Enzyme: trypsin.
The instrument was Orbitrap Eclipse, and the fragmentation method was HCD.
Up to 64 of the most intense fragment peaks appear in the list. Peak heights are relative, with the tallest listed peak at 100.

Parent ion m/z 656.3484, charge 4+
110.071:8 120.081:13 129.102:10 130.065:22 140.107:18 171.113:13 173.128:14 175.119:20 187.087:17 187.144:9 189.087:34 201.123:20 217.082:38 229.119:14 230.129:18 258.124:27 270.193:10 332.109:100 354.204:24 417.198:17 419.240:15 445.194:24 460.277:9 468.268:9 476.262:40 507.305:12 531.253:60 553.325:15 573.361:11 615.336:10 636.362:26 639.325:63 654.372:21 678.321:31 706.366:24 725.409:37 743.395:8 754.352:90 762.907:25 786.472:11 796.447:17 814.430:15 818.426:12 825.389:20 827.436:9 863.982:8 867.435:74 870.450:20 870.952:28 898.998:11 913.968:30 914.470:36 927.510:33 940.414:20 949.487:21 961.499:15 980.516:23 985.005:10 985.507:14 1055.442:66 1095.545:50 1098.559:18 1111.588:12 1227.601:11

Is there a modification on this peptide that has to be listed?
Yes, propionylation on K12.

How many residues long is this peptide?
Number of residues: 22.

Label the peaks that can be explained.
110.071 immonium H
120.081 immonium F
175.119 y1
270.193 b2
354.204 b6-H2O^2
468.268 y4
553.325 b4
615.336 y5
636.362 b5-H2O
654.372 b5
706.366 y11^2
725.409 b6
743.395 y6
762.907 b13^2
796.447 b7
814.430 y7
818.426 y13-NH3^2
870.450 y14^2
870.952 y14^2 13C
913.968 y15^2
914.470 y15^2 13C
949.487 y16^2
961.499 y8
985.005 y17^2
985.507 y17^2 13C
1098.559 b10
1227.601 y10

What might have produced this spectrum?
RIPWTAASSQLK(prop)EHFAQFGHVR
Conf.: highly likely, 90%